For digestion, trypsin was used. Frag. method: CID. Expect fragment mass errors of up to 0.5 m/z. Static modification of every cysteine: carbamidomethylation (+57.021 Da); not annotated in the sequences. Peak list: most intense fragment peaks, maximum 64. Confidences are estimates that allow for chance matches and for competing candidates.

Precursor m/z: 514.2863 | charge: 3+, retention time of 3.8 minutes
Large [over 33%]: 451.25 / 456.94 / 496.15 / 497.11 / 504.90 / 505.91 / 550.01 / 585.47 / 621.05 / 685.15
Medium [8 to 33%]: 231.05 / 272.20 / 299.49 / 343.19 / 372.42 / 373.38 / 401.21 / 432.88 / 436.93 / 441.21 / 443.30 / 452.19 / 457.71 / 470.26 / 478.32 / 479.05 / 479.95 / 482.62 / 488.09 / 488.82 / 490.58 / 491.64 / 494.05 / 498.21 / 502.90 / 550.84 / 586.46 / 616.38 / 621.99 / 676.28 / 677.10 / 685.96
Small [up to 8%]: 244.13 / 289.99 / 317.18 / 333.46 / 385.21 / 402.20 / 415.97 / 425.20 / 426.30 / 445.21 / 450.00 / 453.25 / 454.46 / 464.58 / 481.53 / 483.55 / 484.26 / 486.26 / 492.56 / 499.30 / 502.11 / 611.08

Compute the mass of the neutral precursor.
1539.837 Da, found by subtracting 1.00728 from the m/z and multiplying the difference by 3.

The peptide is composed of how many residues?
Residues: 14.

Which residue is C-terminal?
Arginine, symbol R.

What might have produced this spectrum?
* ATQAAPEKKESKPR (0.99)

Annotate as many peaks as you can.
272.20 = y2 | 425.20 = b5-H2O | 436.93 = y7 2+ | 443.30 = b5 | 470.26 = y4-NH3 | 550.01 = y9 2+ | 585.47 = y10 2+ | 616.38 = y5 | 621.05 = y11 2+ | 685.15 = y12 2+

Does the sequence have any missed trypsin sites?
2: after K8 and K9.

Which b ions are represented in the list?
b5.